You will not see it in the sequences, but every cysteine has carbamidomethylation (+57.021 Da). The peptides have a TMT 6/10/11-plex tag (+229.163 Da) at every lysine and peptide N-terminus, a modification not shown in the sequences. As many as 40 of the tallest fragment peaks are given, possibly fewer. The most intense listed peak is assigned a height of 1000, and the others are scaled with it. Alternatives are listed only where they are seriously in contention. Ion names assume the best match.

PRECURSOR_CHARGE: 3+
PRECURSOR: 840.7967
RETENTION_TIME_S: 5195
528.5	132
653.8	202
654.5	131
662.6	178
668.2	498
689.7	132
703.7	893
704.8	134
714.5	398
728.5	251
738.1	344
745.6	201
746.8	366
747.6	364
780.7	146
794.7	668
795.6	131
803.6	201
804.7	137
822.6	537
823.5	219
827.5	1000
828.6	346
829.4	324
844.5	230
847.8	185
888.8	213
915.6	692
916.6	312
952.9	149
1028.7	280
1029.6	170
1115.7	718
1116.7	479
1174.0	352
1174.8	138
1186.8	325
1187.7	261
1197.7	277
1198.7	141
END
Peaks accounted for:
  528.5 b3
  662.6 y12^2
  668.2 b10^2
  703.7 b11^2
  714.5 b4
  728.5 y6-NH3
  738.1 b12-H2O^2
  745.6 y6
  746.8 b12^2
  803.6 b13^2
  827.5 b5
  828.6 b5 isotope
  844.5 y7
  847.8 y16^2
  888.8 b15^2
  915.6 y8
  916.6 y8 isotope
  952.9 b16^2
  1028.7 y9
  1029.6 y9 isotope
  1115.7 y10
  1116.7 y10 isotope
  1174.0 b20^2
  1186.8 y11
  1187.7 y11 isotope
  1197.7 b9
  1198.7 b9 isotope
Matches: {"NALWLPGTDHASIAVQTILDR": "firm"}
Molecular formula: C110[13C]4H183N30[15N]O33
Mass error: -0.7 ppm
Explained intensity: 75%
Bond coverage: 12 of 20
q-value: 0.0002
From protein: Valine--tRNA ligase (valS, Q5N3J4)
Measured neutral mass: 2519.368 Da
Order taken from the database: N1-L3, P6-D9, T17-D20

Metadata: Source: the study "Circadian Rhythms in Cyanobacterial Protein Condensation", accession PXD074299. In terms of species, the sample is from Synechococcus elongatus PCC 7942 = FACHB-805. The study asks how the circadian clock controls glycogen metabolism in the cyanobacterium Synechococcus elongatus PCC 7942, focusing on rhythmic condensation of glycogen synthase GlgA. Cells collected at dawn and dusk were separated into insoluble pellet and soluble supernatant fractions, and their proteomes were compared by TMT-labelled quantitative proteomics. Experimental condition: strain: PCC 7942; time: dawn; extract: soluble supernatant fraction. Cleavage enzyme: trypsin. Mass spectrometer: Orbitrap Fusion Lumos. Fragmentation method: CID. The fragment scans are low resolution (about ±0.5 m/z).